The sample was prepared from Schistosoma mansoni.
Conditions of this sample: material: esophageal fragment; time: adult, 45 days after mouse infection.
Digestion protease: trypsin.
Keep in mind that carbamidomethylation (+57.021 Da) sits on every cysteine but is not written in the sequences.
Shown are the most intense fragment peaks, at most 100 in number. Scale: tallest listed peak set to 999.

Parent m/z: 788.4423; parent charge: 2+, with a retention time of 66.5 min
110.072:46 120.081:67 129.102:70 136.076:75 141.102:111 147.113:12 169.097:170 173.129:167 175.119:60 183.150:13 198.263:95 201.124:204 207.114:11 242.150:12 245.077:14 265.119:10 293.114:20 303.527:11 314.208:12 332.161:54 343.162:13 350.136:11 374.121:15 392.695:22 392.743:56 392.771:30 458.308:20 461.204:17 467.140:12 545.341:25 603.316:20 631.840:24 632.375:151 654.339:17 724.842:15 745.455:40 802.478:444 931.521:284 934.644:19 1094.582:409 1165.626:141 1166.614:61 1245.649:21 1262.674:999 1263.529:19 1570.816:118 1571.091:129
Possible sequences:
#1 SLIPAYEGLSSGLLR [0.99]
Modified residues: none
Precursor mass error: +2.1 ppm
Cleavages seen: 11 of 14
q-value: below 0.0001
From protein: WD repeat-containing protein 47 (A0A3Q0KSQ9)
Residues: 395-409
Species: Schistosoma mansoni
Precursor neutral mass: 1574.870 Da
Residues whose order the peaks leave open: S1-L2, G12-L14
Peak identities: {"136.076": "imm(Y)", "141.102": "int. PA-CO", "169.097": "int. PA", "173.129": "a(2)", "175.119": "y(1)", "201.124": "b(2)", "265.119": "int. YE-CO", "293.114": "int. YE", "314.208": "b(3)", "332.161": "int. PAY", "350.136": "int. YEG", "458.308": "y(4)", "461.204": "int. PAYE", "545.341": "y(5)", "631.840": "y(12)++", "632.375": "y(6)", "745.455": "y(7)", "802.478": "y(8)", "931.521": "y(9)", "1094.582": "y(10)", "1165.626": "y(11)", "1245.649": "y(12)-NH3", "1262.674": "y(12)"}